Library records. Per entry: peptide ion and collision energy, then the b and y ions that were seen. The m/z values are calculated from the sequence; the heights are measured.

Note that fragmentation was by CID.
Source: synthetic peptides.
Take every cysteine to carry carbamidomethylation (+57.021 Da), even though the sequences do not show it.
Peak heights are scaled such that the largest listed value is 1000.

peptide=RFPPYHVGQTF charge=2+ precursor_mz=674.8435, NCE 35
267.1339/88 <y2>
304.1768/88 <b2>
331.1765/11 <b5²⁺>
344.6743/33 <y6²⁺>
395.1925/55 <y3>
399.7059/198 <b6²⁺>
401.2296/55 <b3>
426.2060/44 <y7²⁺>
449.2401/143 <b7²⁺>
452.2140/22 <y4>
474.7323/55 <y8²⁺>
477.7509/110 <b8²⁺>
498.2823/44 <b4>
523.2587/66 <y9²⁺>
541.7802/637 <b9²⁺>
551.2824/110 <y5>
592.3040/1000 <b10²⁺>
596.7929/55 <y10²⁺>
661.3456/132 <b5>
688.3413/99 <y6>
798.4045/231 <b6>
851.4046/44 <y7>
897.4730/264 <b7>
948.4574/44 <y8>
954.4944/77 <b8>
1045.5101/121 <y9>
1082.5530/44 <b9>
1183.6007/33 <b10>
1192.5786/22 <y10>

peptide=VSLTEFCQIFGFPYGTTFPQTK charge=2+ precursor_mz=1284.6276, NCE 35
473.2718/200 <y4>
620.3402/30 <y5>
677.3505/10 <b6>
721.3879/30 <y6>
822.4356/30 <y7>
879.4570/140 <y8>
965.4397/50 <b8>
1042.5204/70 <y9>
1078.5238/200 <b9>
1084.5115/30 <y18²⁺>
1139.5731/1000 <y10>
1191.5774/30 <y20²⁺>
1225.5922/190 <b10>
1343.6631/480 <y12>
1429.6820/290 <b12>
1490.7314/520 <y13>
1603.8156/120 <y14>
1689.7981/40 <b14>
1731.8740/80 <y15>
1847.8673/30 <b16>
1891.9048/60 <y16>
1948.9149/30 <b17>

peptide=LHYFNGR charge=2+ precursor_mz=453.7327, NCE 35
251.1503/530 <b2>
346.1833/20 <y3>
397.1906/450 <y6²⁺>
414.2136/130 <b3>
493.2518/180 <y4>
656.3151/1000 <y5>

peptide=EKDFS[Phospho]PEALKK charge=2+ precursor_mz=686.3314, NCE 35
258.1448/150 <b2>
275.2078/330 <y2>
343.2158/50 <y6²⁺>
373.1718/450 <b3>
388.2918/170 <y3>
392.6493/40 <b6²⁺>
457.1706/30 <b7²⁺>
459.3289/660 <y4>
492.6891/50 <b8²⁺>
500.2492/30 <y8²⁺>
520.2402/200 <b4>
549.2312/80 <b9²⁺>
557.7626/320 <y9²⁺>
588.3715/110 <y5>
613.2787/310 <b10²⁺>
621.8101/500 <y10²⁺>
852.4227/260 <y7>
913.3339/170 <b7>
984.3710/40 <b8>
999.4911/1000 <y8>
1097.4551/410 <b9>
1114.5181/810 <y9>
1225.5500/300 <b10>
1242.6130/40 <y10>

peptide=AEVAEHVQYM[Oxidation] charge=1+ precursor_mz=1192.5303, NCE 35
457.1751/10 <y3>
500.2351/20 <b5>
556.2436/10 <y4>
637.2940/410 <b6>
693.3025/170 <y5>
736.3624/890 <b7>
822.3451/60 <y6>
864.4210/640 <b8>
893.3822/80 <y7>
992.4506/110 <y8>
1027.4844/1000 <b9>